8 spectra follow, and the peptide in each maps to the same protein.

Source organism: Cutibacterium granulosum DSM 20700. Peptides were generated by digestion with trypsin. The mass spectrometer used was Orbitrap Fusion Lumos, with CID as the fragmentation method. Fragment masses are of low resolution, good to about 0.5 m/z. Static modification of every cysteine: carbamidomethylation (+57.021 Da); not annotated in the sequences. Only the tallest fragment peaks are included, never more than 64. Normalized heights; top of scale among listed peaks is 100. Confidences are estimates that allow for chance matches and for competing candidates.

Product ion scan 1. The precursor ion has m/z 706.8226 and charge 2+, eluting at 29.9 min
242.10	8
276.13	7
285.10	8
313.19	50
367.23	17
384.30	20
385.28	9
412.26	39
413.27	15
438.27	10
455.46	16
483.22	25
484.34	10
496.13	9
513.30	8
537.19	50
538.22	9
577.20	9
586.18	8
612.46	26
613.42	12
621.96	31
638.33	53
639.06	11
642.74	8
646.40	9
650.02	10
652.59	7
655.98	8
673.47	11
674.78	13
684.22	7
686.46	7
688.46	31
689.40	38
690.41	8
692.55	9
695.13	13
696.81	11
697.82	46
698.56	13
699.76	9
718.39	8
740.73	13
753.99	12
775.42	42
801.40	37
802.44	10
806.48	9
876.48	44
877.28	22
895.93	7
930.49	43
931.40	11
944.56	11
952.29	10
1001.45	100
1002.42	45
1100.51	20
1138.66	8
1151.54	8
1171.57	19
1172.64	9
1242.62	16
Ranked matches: {"AVAAVAEYTCDDK": 0.99}
Assignments: b3 (242.10), b4 (313.19), a5 (384.30), b5 (412.26), b5 isotope (413.27), b6 (483.22), b6 isotope (484.34), y4 (537.19), y4 isotope (538.22), b7 (612.46), b7 isotope (613.42), y11(2+) (621.96), y5 (638.33), precursor-18(2+) (697.82), b8 (775.42), y6 (801.40), y6 isotope (802.44), b9 (876.48), b9 isotope (877.28), y7 (930.49), y7 isotope (931.40), y8 (1001.45), y8 isotope (1002.42), y9 (1100.51), b11 (1151.54), y10 (1171.57), y10 isotope (1172.64), y11 (1242.62)

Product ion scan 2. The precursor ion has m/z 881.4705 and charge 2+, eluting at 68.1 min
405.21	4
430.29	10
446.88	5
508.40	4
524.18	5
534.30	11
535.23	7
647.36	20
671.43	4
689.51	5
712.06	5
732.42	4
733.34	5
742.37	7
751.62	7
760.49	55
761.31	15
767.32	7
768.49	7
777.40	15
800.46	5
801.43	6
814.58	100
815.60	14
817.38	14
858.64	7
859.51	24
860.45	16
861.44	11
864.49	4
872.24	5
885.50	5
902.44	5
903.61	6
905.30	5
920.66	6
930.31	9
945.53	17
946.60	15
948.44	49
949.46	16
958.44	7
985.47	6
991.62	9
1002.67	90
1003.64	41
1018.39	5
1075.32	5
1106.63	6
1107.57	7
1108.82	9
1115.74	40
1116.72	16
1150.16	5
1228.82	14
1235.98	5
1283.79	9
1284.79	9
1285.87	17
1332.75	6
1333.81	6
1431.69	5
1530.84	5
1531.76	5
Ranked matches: {"FADAEILGMPTSVVVGR": 0.90}
Assignments: b4 (405.21), y4 (430.29), b5 (534.30), b6 (647.36), a7 (732.42), b7-18 (742.37), b7 (760.49), b7 isotope (761.31), b8-17 (800.46), y8 (814.58), y8 isotope (815.60), b8 (817.38), y9 (945.53), b9 (948.44), b9 isotope (949.46), y10 (1002.67), y10 isotope (1003.64), y11 (1115.74), y11 isotope (1116.72), y12 (1228.82), b13 (1332.75), b14 (1431.69), b15 (1530.84), b15 isotope (1531.76)

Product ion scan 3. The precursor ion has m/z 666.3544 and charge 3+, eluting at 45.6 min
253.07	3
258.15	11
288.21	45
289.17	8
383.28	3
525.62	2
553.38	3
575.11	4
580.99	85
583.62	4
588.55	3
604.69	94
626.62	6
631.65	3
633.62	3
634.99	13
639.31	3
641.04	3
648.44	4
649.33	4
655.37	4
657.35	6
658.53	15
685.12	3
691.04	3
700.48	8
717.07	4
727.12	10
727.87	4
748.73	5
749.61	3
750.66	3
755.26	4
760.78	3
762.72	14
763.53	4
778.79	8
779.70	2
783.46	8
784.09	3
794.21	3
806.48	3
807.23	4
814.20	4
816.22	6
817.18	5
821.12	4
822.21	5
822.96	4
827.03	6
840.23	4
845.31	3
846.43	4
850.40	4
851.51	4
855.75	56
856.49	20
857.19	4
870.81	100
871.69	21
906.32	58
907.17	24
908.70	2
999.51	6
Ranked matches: {"SVAPFDVHVLATGKGDDIR": 0.98}
Assignments: b3 (258.15), y2 (288.21), y16(3+) (580.99), y17(3+) (604.69), y13(2+) (691.04), b17(2+) (855.75), y16(2+) (870.81), y17(2+) (906.32)

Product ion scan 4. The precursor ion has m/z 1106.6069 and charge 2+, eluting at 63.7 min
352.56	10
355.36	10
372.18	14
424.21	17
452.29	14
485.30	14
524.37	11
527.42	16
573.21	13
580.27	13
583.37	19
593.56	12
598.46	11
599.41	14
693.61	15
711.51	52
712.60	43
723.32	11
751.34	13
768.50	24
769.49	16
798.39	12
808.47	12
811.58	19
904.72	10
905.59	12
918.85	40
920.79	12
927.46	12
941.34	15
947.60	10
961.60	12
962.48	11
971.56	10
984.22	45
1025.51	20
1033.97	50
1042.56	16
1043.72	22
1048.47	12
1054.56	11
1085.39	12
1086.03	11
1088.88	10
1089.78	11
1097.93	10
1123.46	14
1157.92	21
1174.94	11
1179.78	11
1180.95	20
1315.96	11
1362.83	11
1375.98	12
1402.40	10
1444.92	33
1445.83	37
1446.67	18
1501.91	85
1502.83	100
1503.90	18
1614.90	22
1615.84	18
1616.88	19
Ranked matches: {"KGADLLLGPTHEEMFTLLVK": 0.99}
Assignments: b4 (372.18), b5 (485.30), b6 (598.46), b7 (711.51), b8 (768.50), b18(2+) (984.22), y19(2+) (1042.56), precursor-18(2+) (1097.93), y12 (1444.92), y12 isotope (1445.83), y13 (1501.91), y14 (1614.90), y14 isotope (1615.84)

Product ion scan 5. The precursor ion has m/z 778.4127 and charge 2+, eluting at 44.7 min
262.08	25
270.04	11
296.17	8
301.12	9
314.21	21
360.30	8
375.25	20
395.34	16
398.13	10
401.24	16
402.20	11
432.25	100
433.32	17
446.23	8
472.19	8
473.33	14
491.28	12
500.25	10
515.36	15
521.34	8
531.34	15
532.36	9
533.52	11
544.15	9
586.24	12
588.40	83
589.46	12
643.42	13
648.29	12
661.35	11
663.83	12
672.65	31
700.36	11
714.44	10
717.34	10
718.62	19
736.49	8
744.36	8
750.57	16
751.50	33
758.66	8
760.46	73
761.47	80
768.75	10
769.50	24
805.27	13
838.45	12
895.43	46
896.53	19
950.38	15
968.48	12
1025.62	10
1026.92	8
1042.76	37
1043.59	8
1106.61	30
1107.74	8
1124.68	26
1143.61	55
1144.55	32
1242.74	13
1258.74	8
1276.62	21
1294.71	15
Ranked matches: {"LVTVTM(ox)GSYGVGISR": 0.99}
Assignments: y2 (262.08), b3-18 (296.17), b3 (314.21), y3 (375.25), b4-18 (395.34), y4 (432.25), y4 isotope (433.32), y5 (531.34), y6 (588.40), y6 isotope (589.46), b6-18 (643.42), b6 (661.35), y13(2+) (672.65), b7-18 (700.36), y7 (751.50), precursor-18(2+) (769.50), y8 (838.45), y9 (895.43), y9 isotope (896.53), b9 (968.48), b10 (1025.62), y10 (1042.76), y10 isotope (1043.59), b11-18 (1106.61), b11-18 isotope (1107.74), b11 (1124.68), y11 (1143.61), y11 isotope (1144.55), y12 (1242.74), b13-18 (1276.62), b13 (1294.71)

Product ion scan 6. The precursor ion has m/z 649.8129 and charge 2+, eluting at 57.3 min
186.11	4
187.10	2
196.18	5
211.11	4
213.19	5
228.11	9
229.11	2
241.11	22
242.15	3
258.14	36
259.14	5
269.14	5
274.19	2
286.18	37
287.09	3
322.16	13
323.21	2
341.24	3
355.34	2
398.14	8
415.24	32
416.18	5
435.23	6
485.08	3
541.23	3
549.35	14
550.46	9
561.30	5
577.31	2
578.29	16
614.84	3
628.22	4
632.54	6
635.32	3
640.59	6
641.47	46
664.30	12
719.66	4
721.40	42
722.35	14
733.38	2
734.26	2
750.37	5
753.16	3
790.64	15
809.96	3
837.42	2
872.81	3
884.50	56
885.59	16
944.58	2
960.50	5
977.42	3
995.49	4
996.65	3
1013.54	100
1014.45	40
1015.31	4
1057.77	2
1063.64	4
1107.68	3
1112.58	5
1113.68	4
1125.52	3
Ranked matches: {"WVEYGDNLFR": 0.99}
Assignments: a2 (258.14), b2 (286.18), y2 (322.16), b3 (415.24), b3 isotope (416.18), y3 (435.23), y4 (549.35), b4 (578.29), b5 (635.32), y5 (664.30), y6 (721.40), y6 isotope (722.35), b6 (750.37), y7 (884.50), y7 isotope (885.59), b8-17 (960.50), b8 (977.42), y8-18 (995.49), y8-18 isotope (996.65), y8 (1013.54), y8 isotope (1014.45), y9 (1112.58), y9 isotope (1113.68)

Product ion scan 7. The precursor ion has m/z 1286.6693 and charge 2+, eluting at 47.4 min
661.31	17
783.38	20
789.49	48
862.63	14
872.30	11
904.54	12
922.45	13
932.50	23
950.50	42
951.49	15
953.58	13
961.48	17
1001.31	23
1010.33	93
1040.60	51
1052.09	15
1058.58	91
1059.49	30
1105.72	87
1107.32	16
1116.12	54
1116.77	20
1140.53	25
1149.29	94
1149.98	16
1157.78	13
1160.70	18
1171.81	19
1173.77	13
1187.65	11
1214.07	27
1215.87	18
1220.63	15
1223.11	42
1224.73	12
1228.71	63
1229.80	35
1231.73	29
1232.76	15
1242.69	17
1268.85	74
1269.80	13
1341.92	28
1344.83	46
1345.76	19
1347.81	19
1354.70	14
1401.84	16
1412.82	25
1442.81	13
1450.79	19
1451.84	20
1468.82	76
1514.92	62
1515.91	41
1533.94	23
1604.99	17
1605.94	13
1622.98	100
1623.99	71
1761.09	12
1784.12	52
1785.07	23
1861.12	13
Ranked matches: {"VIEPDGTTHPLAIGLPGDREIDEK": 0.99}
Assignments: y6 (789.49), y7 (904.54), b9-18 (932.50), b9 (950.50), b9 isotope (951.49), y8 (961.48), y19-18(2+) (1001.31), y19(2+) (1010.33), y9-18 (1040.60), y9 (1058.58), y9 isotope (1059.49), y21-18(2+) (1107.32), y21(2+) (1116.12), b22(2+) (1149.29), b11 (1160.70), y10 or y22-18(2+) (1171.81), y11 (1228.71), y11 isotope (1229.80), b12 (1231.73), b12 isotope (1232.76), y12 (1341.92), b13 (1344.83), b13 isotope (1345.76), b14 (1401.84), y13 (1412.82), b15 (1514.92), b15 isotope (1515.91), y15-18 (1604.99), y15 (1622.98), y15 isotope (1623.99), b18 (1784.12), b18 isotope (1785.07), y17 (1861.12)

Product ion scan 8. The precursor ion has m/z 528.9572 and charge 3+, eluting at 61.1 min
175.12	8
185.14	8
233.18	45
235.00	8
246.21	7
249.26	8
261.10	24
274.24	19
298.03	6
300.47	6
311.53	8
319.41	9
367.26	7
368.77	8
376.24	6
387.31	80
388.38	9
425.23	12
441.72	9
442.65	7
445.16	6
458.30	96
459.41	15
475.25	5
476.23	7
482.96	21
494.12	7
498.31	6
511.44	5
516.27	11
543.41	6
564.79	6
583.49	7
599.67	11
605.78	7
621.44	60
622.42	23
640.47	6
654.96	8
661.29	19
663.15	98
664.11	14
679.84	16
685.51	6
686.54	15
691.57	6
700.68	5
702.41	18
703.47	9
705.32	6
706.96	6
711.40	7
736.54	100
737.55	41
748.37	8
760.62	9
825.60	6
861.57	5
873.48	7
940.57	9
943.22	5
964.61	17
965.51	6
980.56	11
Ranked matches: {"IFDRLGFDYAIVR": 0.99}
Assignments: y1 (175.12), a2 (233.18), b2 (261.10), y2 (274.24), y6(2+) (368.77), b3 (376.24), y3 (387.31), y3 isotope (388.38), b7(2+) (425.23), y4 (458.30), y4 isotope (459.41), b8(2+) (482.96), b10(2+) (599.67), y5 (621.44), y5 isotope (622.42), y11(2+) (663.15), b6 (702.41), b6 isotope (703.47), y12(2+) or y6 (736.54), y8 (940.57), b8 (964.61), b8 isotope (965.51)

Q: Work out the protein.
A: Proline--tRNA ligase (proS, U1F940).

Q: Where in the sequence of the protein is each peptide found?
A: WVEYGDNLFR (88-97), KGADLLLGPTHEEMFTLLVK (102-121), IFDRLGFDYAIVR (186-198), VIEPDGTTHPLAIGLPGDREIDEK (295-318), LVTVTMGSYGVGISR (452-466), AVAAVAEYTCDDK (467-479), SVAPFDVHVLATGKGDDIR (486-504), FADAEILGMPTSVVVGR (534-550).

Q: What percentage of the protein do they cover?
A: They cover 131 of 585 residues (22%).